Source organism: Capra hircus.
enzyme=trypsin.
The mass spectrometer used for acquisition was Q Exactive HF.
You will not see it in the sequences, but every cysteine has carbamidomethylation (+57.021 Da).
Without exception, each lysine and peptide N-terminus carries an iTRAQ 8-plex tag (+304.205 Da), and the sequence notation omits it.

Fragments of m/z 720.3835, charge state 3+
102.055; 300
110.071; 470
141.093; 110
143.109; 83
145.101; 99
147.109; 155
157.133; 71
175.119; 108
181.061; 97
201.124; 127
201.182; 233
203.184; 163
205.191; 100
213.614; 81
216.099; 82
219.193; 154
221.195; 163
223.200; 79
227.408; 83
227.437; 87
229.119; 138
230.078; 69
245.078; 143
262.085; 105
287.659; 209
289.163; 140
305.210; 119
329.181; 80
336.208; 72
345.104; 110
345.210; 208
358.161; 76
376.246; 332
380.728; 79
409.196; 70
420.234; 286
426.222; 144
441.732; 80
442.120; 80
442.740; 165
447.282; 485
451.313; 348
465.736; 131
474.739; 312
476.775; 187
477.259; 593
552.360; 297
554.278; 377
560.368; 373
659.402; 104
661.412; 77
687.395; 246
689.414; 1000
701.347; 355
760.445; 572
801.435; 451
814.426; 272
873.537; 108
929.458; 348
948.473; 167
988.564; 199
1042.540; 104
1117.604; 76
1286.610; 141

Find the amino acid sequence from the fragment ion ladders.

The precursor, m/z 720.3835 with charge state 3+, has neutral mass 2158.129 Da.

y series, C-terminal end first, starting from the mass of water plus a proton (19.018):
y1 175.119: +156.101 = R
y ion 289.163: +114.044 = a gap consistent with N, or G + G
y ion 426.222: +137.059 = H
y ion 554.278: +128.056 = possibly Q, or A + G
y ion 701.347: +147.069 = F
y ion 814.426: +113.079 = L/I
y ion 929.458: +115.032 = D
y ion 1042.540: +113.082 = L/I
y ion 1286.610: +244.070 = possibly D + E, or M(+15.99) + P
Whole peptide (MH+) minus the last y ion: 872.53 = a stretch that the mass alone does not identify

b ions: N-terminus first, starting mass one proton (1.007):
b1 376.246: +375.239 = A with the terminal +304.21
b2 447.282: +71.036 = A
b3 560.368: +113.086 = L/I
b4 689.414: +129.046 = E
b5 760.445: +71.031 = A
b6 873.537: +113.092 = L/I
b7 988.564: +115.027 = D
b8 1117.604: +129.040 = E

Result: AALEALDELDLF(128.056 Da)H(114.044 Da)R, incomplete where a mass is shown. Read L as L or I.

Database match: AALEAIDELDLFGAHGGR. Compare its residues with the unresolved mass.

128.056: GA, 128.059 by calculation
114.044: GG, 114.043 by calculation
Total: 2158.133 Da calculated, 2158.129 Da from the precursor.

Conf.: 99%
Ion assignments: 102.06 = immonium E, 110.07 = immonium H, 175.12 = y1, 201.12 = int. ID-CO, 213.61 = y4++, 229.12 = int. ID, 245.08 = int. DE, 289.16 = y3, 305.21 = whole tag, 358.16 = int. IDE, 376.25 = b1, 409.20 = y4-NH3, 426.22 = y4, 447.28 = b2, 554.28 = y6, 560.37 = b3, 689.41 = b4, 701.35 = y7, 760.45 = b5, 814.43 = y8, 873.54 = b6, 929.46 = y9, 988.56 = b7, 1042.54 = y10, 1117.60 = b8, 1286.61 = y12